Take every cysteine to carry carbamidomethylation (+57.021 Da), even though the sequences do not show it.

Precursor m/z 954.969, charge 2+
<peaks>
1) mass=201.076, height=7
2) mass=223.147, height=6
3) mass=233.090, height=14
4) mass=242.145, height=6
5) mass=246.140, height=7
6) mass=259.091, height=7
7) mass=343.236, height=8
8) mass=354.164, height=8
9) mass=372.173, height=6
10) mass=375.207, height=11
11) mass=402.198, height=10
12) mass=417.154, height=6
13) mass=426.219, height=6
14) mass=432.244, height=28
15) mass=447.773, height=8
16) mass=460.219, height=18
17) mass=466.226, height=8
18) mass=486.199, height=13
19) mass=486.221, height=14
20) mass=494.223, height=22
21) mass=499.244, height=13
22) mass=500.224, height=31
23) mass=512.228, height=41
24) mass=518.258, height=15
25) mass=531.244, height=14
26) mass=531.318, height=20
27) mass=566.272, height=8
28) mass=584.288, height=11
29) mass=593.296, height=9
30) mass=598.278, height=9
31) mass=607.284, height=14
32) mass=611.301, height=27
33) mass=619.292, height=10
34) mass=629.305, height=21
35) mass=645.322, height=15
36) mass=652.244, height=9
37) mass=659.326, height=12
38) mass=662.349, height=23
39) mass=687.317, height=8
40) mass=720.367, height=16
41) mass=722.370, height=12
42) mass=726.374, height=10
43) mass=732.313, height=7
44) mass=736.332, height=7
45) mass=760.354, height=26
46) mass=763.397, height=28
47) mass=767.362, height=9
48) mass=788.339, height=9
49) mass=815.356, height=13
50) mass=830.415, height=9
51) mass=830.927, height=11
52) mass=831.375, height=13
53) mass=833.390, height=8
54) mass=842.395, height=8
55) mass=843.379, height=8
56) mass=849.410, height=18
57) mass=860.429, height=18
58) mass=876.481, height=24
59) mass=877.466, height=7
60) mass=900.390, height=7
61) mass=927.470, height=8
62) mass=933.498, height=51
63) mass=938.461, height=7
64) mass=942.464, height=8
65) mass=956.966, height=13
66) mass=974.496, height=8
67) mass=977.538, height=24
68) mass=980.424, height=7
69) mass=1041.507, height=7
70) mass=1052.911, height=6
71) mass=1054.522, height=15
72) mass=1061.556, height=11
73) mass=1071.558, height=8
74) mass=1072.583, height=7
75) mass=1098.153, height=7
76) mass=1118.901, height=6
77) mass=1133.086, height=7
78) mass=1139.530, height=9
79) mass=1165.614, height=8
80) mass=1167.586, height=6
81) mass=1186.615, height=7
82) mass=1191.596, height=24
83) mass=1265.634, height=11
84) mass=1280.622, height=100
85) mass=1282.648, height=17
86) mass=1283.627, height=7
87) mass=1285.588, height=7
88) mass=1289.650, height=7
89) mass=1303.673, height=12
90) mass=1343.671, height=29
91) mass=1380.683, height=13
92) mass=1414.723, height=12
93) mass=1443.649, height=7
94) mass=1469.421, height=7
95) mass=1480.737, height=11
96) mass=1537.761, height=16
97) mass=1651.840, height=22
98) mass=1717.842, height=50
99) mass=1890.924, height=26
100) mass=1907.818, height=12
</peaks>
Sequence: EELGTVN[+0.9840]GMTITMVGDLK
Probability: 95%
Could also be: none
Molecular formula: C80H137N19O30S2 | Theoretical neutral mass: 1907.9220 Da | Share of listed intensity explained: 29% | Bonds covered: 11 of 17 | Neutral mass: 1907.923 Da
Peak assignments:
mz,ion
259.091,b2
354.164,b3-H2O
372.173,b3
432.244,y4
512.228,b5-H2O
531.318,y5
611.301,b6-H2O
629.305,b6
645.322,y6-NH3
662.349,y6
763.397,y7
876.481,y8
977.538,y9
1165.614,y11
1280.622,y12
1480.737,y14
1537.761,y15

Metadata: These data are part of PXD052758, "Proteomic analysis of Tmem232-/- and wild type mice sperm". Sample source (organism): Mus musculus. Recorded for this sample: material: sperm from caudal epididymis; time: 8 weeks old; multiplexed genotypes: Tmem232 knockout and wild type. Proteins were digested with trypsin. Instrument = timsTOF Pro. Fragments with a clear isotope pattern were recalculated as singly charged ions.